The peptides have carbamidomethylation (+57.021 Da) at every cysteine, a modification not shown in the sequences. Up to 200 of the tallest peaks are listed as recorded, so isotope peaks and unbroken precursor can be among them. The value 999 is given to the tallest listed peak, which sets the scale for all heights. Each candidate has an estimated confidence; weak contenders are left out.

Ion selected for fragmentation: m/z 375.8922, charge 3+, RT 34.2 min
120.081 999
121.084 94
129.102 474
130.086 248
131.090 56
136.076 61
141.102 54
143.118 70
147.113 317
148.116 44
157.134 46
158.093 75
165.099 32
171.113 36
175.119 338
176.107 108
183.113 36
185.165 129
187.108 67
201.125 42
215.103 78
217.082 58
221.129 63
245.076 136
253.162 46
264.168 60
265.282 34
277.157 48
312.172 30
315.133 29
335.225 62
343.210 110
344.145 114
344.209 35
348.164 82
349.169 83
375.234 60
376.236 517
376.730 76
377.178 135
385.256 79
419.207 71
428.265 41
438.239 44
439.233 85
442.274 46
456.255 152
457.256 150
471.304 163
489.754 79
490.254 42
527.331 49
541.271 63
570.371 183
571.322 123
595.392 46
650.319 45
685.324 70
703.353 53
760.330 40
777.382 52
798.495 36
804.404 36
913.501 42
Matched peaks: 175.12 [y1 +R], 343.21 [y3 +PA], 471.30 [y4 +K], 570.37 [y5 +V], 335.23 [y6++ +V], 798.50 [y7 +E], 913.50 [y8 +D], 158.09 [y1-NH3], 185.17 [a2]
Suggested sequence: LVDEVVKPAR (99%)
Mods: none | Chemical formula: C50H88N14O15 | Theoretical neutral mass: 1124.6554 Da | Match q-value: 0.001 | Protein match: Enoyl-CoA hydratase/isomerase (Rmet_1222, Q1LP18) | Residues: 217-226 | Taxon: Cupriavidus metallidurans | Measured neutral mass: 1124.655 Da | Residues the ladder does not order: L1-V2, P8-A9

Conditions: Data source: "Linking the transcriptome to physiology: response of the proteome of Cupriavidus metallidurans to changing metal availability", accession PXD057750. This sample is of Cupriavidus metallidurans CH34 origin. Sample details: medium: Tris-buffered mineral salt medium with sodium gluconate. Digestion was done with trypsin. Note that the data were acquired on Orbitrap Exploris 480 with HCD fragmentation.